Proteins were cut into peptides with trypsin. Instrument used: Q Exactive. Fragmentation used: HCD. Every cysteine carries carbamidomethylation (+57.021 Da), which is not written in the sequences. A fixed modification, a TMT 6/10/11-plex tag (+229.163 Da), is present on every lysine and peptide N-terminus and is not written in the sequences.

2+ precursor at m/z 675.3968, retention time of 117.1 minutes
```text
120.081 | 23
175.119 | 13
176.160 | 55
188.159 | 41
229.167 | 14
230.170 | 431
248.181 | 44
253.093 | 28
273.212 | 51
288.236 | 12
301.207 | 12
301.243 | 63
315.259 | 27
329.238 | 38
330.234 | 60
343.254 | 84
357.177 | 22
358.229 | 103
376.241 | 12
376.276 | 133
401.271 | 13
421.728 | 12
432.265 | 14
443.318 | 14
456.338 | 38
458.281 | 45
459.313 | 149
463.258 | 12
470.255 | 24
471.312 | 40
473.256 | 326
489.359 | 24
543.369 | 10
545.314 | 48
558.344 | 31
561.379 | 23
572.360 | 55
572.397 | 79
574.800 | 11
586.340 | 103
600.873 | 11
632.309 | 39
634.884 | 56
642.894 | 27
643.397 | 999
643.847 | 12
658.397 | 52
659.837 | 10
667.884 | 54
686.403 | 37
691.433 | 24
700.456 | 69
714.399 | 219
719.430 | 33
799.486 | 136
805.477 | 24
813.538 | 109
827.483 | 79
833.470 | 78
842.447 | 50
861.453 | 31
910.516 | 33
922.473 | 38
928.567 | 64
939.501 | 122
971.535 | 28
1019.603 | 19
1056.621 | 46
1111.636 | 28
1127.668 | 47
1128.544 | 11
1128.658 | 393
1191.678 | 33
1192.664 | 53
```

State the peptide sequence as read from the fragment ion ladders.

Converting the precursor at m/z 675.3968 (2+) to neutral mass gives 1348.779 Da.

b ladder, read from the N-terminal end, beginning with a proton (1.007):
b1 358.229: +357.222 = Q with the terminal +229.16
b2 473.256: +115.027 = D
b3 586.340: +113.084 = L/I
b4 714.399: +128.059 = Q
b5 827.483: +113.084 = L/I
MH+ - H2O - last b ion: 504.29 = a gap that fits K(+229.16) + M(+15.99) (order open)

Combined: QDLQL[504.29 Da]. These steps give only the mass of each gap. L = Leu or Ile.

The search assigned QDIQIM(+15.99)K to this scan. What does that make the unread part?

- M(+15.99)K(+229.16): calculated 504.293, observed 504.29
Total: 1348.779 Da calculated, 1348.779 Da from the precursor.

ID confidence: high
Assigned peaks: tag ion (230.170); a_1 (330.234); b_1 (358.229); y_1 (376.276); y_2-CH4SO (459.313); b_2 (473.256); a_3 (558.344); y_3-CH4SO (572.397); b_3 (586.340); precursor-CH4SO²⁺ (643.397); a_4 (686.403); y_4-CH4SO (700.456); b_4 (714.399); a_5 (799.486); y_5-CH4SO (813.538); b_5 (827.483); b_6-CH4SO (910.516); y_6-CH4SO (928.567)